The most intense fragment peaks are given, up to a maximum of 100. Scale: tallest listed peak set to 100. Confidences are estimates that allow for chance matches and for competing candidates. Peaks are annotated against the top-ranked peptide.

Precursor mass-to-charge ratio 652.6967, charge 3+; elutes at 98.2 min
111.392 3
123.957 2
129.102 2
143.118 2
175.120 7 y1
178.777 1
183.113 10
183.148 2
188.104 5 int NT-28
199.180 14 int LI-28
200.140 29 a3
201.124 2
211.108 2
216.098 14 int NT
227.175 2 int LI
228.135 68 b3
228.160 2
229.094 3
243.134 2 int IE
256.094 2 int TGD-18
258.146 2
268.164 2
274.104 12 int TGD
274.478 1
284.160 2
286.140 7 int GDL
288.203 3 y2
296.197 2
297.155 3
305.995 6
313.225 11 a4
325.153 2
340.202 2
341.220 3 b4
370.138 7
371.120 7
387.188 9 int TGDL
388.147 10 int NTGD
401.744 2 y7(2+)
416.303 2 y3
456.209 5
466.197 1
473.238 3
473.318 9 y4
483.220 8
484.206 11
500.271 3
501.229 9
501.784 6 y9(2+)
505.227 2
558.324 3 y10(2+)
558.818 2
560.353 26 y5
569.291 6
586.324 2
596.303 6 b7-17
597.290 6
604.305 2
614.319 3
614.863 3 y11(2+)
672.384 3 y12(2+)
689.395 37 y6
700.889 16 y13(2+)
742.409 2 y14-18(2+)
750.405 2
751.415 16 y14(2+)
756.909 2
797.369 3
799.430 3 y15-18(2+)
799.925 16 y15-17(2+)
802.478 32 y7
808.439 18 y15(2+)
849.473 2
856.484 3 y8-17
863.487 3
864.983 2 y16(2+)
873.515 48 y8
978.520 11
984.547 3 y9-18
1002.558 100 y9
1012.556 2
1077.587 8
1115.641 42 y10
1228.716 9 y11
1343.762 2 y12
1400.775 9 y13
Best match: GGLINTGDLIEALESGKIR (confident)
Formula: C84H146N24O29; Monoisotopic mass: 1955.0688 Da; Precursor error: -0.2 ppm; Backbone bonds with an ion: 16 of 18; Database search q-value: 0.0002; Protein: D-2-hydroxyacid dehydrogenase (NAD(+)) (ldhA, Q5U922); Protein positions: 238-256; Organism: Clostridioides difficile; Order not shown by the fragments: G1-L3

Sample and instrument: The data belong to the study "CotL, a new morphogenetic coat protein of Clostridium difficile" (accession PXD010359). The biological material was derived from Clostridioides difficile 630. The sample: strain: 630; material: spores; extract: total spore proteins, urea 8 M. Digestion protease: trypsin. Acquisition details: instrument Q Exactive HF, fragmentation HCD.